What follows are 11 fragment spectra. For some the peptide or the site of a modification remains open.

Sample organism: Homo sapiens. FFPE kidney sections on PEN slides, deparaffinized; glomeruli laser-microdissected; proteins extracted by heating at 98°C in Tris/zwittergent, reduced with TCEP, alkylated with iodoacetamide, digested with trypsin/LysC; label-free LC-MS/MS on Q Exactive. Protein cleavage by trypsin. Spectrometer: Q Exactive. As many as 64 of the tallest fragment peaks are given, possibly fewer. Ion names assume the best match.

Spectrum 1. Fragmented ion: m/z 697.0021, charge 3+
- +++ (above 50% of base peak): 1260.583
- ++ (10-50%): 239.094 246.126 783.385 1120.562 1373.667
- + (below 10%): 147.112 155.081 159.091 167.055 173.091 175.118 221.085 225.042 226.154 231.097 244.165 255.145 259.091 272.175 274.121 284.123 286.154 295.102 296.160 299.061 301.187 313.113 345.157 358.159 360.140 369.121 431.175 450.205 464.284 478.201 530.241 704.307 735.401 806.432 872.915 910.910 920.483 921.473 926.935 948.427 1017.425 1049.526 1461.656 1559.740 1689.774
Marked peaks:
y1 +K	147.112
y2 +P	244.165
y7	783.385
y12	1260.583
y13 +I	1373.667
y14 +W	1559.740
b2 +AT	173.091
b4 +EE	431.175
b5 +V	530.241
y2-H2O	226.154
b2-H2O	155.081
b3-H2O	284.123
int. TE	231.097
int. EE	259.091
int. VW	286.154
int. EEV	358.159
int. TEE	360.140
int. PGEGH	478.201
immonium W	159.091
ID: ATEEVWIPGEGHPESPEPK, probability 0.90
Mass error: +2.1 ppm
Backbone bonds with an ion: 8 of 18
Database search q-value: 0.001
Observed mass: 2087.984 Da

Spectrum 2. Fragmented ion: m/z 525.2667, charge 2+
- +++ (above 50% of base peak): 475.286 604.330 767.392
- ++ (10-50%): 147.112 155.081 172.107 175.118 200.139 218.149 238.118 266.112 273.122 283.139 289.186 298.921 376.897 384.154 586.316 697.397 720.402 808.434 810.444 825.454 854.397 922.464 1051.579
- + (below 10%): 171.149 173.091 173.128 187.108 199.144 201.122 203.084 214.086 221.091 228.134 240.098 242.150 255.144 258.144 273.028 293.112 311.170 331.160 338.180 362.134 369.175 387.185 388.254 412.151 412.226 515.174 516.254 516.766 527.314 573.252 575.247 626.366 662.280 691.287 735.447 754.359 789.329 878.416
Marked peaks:
y1 +K	147.112
y2 +A	218.149
y3 +A	289.186
y4 +V	388.254
y5 +S	475.286
y6 +E	604.330
y7 +Y	767.392
b1 +(+26.02)-Q	155.081
b2 +Q	283.139
b4 +YE	575.247
b5 +S	662.280
y2-H2O	200.139
y2-NH3	201.122
y6-H2O	586.316
y8-NH3	878.416
b2-NH3	266.112
a2	255.144
prec-H2O++	516.254
int. SV	187.108
int. VAA	242.150
int. SVA	258.144
int. YE	293.112
int. ESVA	387.185
ID: (+26.02)-QQYESVAAK, probability 0.90
Mass error: -0.1 ppm
Backbone bonds with an ion: 8 of 8
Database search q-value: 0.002
Observed mass: 1048.519 Da

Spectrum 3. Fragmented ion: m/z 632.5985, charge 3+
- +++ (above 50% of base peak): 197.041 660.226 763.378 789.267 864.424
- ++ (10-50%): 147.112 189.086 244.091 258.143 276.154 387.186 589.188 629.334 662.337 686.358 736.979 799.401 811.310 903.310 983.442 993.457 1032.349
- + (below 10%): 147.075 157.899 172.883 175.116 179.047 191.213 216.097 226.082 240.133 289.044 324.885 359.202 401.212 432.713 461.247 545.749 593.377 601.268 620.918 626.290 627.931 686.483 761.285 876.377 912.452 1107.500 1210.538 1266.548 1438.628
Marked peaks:
y1 +K	147.112
y2 +E	276.154
y5 +EKE	662.337
y6 +T	763.378
y7 +T	864.424
y7++	432.713
y8 +E	993.457
y9 +N	1107.500
b5	589.188
b6 +A	660.226
b7 +E	789.267
b8 +N	903.310
b9 +E	1032.349
y2-H2O	258.143
y3-H2O	387.186
y9-NH3++	545.749
int. EN-CO	216.097
int. QN(-17.03)	226.082
int. EN	244.091
ID: M(+15.99)QN(-17.03)DTAENETTEKEEK, probability 0.45; alternatively M(+15.99)Q(-17.03)NDTAENETTEKEEK, probability 0.25; alternatively M(+15.99)QNDTAEN(-17.03)ETTEKEEK, probability 0.05; alternatively none of these, probability 0.25
The fragments leave the site open.
Observed mass: 1894.774 Da

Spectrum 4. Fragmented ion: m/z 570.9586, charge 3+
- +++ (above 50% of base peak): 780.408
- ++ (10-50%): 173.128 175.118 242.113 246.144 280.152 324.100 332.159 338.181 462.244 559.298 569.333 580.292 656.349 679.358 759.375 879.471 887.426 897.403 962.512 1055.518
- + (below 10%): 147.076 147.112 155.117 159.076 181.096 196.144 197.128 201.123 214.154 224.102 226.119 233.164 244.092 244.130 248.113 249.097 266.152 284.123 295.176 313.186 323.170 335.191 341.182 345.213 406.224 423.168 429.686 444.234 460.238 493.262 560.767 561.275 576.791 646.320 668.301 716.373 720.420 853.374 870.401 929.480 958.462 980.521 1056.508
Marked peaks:
y1 +R	175.118
y5++	323.170
y6 +N	759.375
y7 +Q	887.426
y8 +A	958.462
y9 +P	1055.518
y10++ +P	576.791
b4	462.244
b5 +P	559.298
b5++	280.152
b6 +P	656.349
y7-NH3	870.401
b2-H2O	248.113
b2-NH3	249.097
b4-H2O	444.234
ID: QHPVPPPAQNQN(+0.98)QVR, probability 0.45; alternatively QHPVPPPAQN(+0.98)QNQVR, probability 0.30; alternatively QHPVPPPAQNQNQ(+0.98)VR, probability 0.10; alternatively QHPVPPPAQNQ(+0.98)NQVR, probability 0.10
The fragments leave the site open.
Observed mass: 1709.854 Da

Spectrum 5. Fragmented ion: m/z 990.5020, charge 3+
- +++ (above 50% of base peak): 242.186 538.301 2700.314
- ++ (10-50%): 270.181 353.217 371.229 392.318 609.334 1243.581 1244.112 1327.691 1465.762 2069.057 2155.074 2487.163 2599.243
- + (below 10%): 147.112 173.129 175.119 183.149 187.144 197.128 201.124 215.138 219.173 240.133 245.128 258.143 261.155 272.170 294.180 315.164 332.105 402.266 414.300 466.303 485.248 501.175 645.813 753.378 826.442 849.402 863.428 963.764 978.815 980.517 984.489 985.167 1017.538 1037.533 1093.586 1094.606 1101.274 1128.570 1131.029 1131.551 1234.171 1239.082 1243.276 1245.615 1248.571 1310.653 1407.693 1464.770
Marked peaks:
y1 +K	147.112
y2 +F	294.180
y4 +PF	538.301
y5 +A	609.334
y9	980.517
y10 +I	1093.586
y12 +SF	1327.691
y13 +H	1464.770
y19	2155.074
y22++ +SED	1243.581
y23 +L	2599.243
y24 +T	2700.314
b2 +(+57.02)-VL	270.181
b3 +T	371.229
b20++	1131.551
y12-NH3	1310.653
b3-H2O	353.217
b4-H2O	466.303
a2	242.186
prec-H2O+++	984.489
int. LS-CO	173.129
int. LT-CO	187.144
int. LT-H2O	197.128
int. LS	201.124
int. LT	215.138
int. PF	245.128
int. ISN	315.164
int. SED	332.105
int. LHSF	485.248
y13 iso1	1465.762
ID: (+57.02)-VLTLSEDSPYETLHSFISNAVAPFFK, probability 0.70; alternatively none of these, probability 0.30
Observed mass: 2968.484 Da

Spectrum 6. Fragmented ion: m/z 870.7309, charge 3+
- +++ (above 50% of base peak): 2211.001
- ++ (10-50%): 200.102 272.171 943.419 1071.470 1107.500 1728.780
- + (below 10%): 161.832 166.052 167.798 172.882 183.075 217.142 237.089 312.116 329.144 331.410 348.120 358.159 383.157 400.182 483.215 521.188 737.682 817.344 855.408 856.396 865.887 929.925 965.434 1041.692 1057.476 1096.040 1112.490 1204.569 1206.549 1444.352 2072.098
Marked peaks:
y2 +PR	272.171
y9	943.419
y10 +Q	1071.470
y17	1728.780
y21++	1057.476
y22 +P	2211.001
b2 +AQ	200.102
b3 +E	329.144
b4 +A	400.182
b2-NH3	183.075
b3-NH3	312.116
b4-NH3	383.157
int. PGQAE	483.215
ID: AQEAPGQAEPPAAAEVQGAGNENEPR with a sodium ion in place of a proton (+21.982 Da) (unlocalised), probability 0.40; alternatively none of these, probability 0.60
Observed mass: 2609.171 Da

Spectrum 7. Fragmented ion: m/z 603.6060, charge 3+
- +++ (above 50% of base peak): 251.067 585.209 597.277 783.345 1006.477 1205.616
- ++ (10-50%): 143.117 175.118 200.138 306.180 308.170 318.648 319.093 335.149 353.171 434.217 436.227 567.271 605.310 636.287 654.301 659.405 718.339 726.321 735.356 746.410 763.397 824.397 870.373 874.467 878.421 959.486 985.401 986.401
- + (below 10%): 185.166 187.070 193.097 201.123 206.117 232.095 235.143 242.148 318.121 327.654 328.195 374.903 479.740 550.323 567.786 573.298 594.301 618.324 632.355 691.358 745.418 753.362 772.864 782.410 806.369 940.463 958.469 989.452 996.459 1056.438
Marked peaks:
y1 +R	175.118
y2 +C(+57.02)	335.149
y3 +V	434.217
y4 +Y	597.277
y5 +E	726.321
y6 +G	783.345
y7 +S	870.373
y8 +D	985.401
y9 +A	1056.438
b2 +(+57.02)-LH	308.170
b3 +Q	436.227
b4 +M	567.271
b5 +S	654.301
b5++	327.654
b6 +V	753.362
b7 +A	824.397
y2-NH3	318.121
b5-H2O	636.287
b5-H2O++	318.648
b6-H2O	735.356
a1	143.117
int. AD	187.070
y8 iso1	986.401
ID: (+57.02)-LHQMSVADSGEYVC(+57.02)R, probability 0.55; alternatively LH(+57.02)QMSVADSGEYVC(+57.02)R, probability 0.20; alternatively none of these, probability 0.25
The fragments leave the site open.
Observed mass: 1807.796 Da

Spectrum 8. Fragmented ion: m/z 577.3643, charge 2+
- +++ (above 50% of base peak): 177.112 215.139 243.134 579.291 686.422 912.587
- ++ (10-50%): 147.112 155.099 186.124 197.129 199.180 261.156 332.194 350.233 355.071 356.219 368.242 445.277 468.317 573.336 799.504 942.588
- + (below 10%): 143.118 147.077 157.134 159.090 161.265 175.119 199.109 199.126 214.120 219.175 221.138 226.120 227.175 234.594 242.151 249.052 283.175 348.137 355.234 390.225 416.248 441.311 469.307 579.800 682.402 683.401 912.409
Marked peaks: no assignments
ID: unassigned
Observed mass: 1152.714 Da

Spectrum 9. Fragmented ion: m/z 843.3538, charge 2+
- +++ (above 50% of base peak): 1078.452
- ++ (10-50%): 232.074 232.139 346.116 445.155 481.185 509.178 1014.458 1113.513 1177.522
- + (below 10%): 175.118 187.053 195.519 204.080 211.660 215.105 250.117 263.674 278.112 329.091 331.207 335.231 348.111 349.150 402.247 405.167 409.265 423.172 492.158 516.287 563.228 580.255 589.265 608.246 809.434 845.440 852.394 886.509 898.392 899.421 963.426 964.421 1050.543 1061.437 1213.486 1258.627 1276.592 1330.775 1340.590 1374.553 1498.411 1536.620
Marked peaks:
y1 +R	175.118
y2 +G	232.139
y3 +V	331.207
y4 +A	402.247
y5 +N	516.287
y9	963.426
y10 +N(+0.98)	1078.452
y11 +V	1177.522
y11++	589.265
y12 +Y	1340.590
b2 +C(+57.02)A	232.074
b3 +N	346.116
b4 +Y	509.178
b5 +V	608.246
y10-CH4SO	1014.458
y11-H2O++	580.255
y12-CH4SO	1276.592
b3-NH3	329.091
a2	204.080
a4	481.185
int. NY-CO	250.117
int. NY	278.112
int. ANY	349.150
ID: C(+57.02)ANYVN(+0.98)GNM(+15.99)ENAVGR, probability 0.90; alternatively C(+57.02)ANYVNGN(+0.98)M(+15.99)ENAVGR, probability 0.05
The fragments leave the site open.
Mass error: -0.2 ppm
Backbone bonds with an ion: 10 of 14
Observed mass: 1684.693 Da

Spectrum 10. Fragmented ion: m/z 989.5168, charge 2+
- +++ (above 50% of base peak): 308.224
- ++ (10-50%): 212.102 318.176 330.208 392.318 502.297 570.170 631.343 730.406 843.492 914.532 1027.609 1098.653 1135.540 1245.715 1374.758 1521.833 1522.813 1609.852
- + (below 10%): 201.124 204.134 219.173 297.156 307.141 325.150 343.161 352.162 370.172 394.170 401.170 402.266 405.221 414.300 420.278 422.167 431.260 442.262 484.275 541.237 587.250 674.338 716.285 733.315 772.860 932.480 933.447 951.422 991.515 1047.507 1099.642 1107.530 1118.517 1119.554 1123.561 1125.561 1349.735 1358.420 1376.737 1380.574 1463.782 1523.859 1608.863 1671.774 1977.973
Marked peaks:
y2 +GK	204.134
y3 +N	318.176
y4 +L	431.260
y5 +A	502.297
y6 +E	631.343
y7 +V	730.406
y8 +I	843.492
y9 +A	914.532
y10 +L	1027.609
y11 +A	1098.653
y12 +F	1245.715
y13 +E	1374.758
y14 +F	1521.833
y15 +S	1608.863
b2 +(+57.02)-GP	212.102
b4 +GT	370.172
b7 +SFE	733.315
b9 +FA	951.422
b11 +LA	1135.540
b4-H2O	352.162
int. PGTS	343.161
ID: (+57.02)-GPGTSFEFALAIVEALNGK, probability 0.50; alternatively none of these, probability 0.50
Observed mass: 1977.019 Da

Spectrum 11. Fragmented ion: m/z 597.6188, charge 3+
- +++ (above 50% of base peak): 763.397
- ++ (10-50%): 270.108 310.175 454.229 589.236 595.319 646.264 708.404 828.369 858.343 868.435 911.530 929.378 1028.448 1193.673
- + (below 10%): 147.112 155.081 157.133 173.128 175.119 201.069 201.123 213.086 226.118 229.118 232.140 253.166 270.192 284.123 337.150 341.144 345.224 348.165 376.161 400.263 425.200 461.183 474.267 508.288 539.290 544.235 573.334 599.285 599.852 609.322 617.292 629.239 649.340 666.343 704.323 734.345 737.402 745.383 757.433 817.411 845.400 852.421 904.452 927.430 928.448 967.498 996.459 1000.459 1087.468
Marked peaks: no assignments
ID: not identified
Observed mass: 1789.835 Da